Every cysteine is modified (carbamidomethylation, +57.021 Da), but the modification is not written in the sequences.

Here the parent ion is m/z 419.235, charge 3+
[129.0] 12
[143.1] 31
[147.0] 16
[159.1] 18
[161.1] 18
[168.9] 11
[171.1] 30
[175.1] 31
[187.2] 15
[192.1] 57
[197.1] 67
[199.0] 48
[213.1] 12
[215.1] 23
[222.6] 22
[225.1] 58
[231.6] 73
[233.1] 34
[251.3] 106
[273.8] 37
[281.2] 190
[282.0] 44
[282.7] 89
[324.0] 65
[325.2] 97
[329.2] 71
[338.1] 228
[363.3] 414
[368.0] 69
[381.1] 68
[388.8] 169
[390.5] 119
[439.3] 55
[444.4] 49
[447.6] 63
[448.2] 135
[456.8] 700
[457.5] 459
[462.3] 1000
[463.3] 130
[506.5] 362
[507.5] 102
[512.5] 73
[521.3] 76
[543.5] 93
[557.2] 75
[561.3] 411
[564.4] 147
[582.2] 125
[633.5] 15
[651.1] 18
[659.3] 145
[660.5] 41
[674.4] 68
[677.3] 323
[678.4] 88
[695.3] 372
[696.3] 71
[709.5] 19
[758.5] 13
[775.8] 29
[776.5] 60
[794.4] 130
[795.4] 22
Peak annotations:
363.3,y3
462.3,y4
561.3,y5
281.2,y5++
674.4,y6
338.1,y6++
368.0,b3
582.2,b5
695.3,b6
794.4,b7
564.4,b5-H2O
282.7,b5-H2O++
677.3,b6-H2O
463.3,y4 isotope
678.4,b6-H2O isotope
696.3,b6 isotope
795.4,b7 isotope
Leading candidate: [+42.0106]-TSHITIVVSEK
Confidence: favoured, 75%
Observed mass: 1254.683 Da

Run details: Derived from Bacillus subtilis subsp. subtilis str. 168. Recorded for this sample: strain: 168; material: cells; medium: LB; extract: anti-FLAG affinity pull-down, in-gel tryptic digest. Digestion was done with trypsin. Instrument = Q Exactive Plus. Fragment m/z values are accurate only to about 0.5.